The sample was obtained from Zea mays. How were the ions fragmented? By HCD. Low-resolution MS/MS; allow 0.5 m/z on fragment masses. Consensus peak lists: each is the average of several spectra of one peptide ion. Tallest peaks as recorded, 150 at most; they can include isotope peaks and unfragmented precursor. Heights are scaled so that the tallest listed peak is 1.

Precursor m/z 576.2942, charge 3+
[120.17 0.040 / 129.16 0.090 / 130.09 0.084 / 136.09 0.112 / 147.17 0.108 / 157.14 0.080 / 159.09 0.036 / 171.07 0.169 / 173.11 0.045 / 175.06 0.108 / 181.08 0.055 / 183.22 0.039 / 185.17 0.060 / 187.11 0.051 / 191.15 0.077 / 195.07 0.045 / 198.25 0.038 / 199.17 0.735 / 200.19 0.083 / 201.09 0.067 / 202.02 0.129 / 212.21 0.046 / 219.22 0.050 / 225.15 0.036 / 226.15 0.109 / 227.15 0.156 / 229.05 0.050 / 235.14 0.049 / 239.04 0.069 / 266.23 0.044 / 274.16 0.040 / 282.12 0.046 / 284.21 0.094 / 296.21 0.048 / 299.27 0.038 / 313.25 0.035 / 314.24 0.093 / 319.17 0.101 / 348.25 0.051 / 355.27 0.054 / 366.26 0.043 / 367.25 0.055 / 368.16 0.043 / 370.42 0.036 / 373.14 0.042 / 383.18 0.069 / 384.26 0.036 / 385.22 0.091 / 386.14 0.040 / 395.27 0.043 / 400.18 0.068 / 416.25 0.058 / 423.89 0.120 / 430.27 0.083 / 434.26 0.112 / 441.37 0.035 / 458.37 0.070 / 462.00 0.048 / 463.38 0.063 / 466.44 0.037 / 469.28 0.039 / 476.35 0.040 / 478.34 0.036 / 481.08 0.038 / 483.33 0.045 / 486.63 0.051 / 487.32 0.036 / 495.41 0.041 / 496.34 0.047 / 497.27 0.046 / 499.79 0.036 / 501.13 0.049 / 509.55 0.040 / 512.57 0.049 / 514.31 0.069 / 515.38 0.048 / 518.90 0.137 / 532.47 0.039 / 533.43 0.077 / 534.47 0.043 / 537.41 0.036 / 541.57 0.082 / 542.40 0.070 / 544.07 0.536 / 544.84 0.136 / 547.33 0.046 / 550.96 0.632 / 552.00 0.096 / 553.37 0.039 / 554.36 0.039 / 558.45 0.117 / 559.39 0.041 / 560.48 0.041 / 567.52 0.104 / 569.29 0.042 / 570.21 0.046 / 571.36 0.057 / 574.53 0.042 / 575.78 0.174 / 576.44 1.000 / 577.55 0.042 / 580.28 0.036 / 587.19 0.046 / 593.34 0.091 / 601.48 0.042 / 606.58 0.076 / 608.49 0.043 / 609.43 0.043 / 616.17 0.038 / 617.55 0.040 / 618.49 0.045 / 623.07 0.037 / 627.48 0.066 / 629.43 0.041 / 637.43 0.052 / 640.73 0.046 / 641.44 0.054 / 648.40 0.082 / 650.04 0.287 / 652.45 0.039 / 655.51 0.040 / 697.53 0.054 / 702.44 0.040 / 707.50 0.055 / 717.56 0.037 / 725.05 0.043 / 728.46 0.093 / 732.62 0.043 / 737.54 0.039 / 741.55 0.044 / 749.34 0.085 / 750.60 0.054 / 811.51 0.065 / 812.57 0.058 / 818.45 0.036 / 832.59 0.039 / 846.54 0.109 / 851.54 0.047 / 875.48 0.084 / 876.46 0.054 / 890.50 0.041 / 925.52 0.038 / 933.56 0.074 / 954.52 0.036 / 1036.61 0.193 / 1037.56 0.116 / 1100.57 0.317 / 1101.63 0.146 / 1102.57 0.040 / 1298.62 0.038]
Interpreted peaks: y1 147.17, y2 284.21, y3 385.22, y4 514.31, y6 728.46, y7 875.48, y11 1298.62, y11++ 650.04, b2 227.15, b3 314.24, y1-H2O 129.16, a2 199.17, y9++ or b10++ 550.96, y9 or b10 1100.57, y7 isotope 876.46
Leading candidate: IISN[Deamidated]PTPQM[Oxidation]TLETHK (0.80); else IISNPTPQ[Deamidated]M[Oxidation]TLETHK (0.20)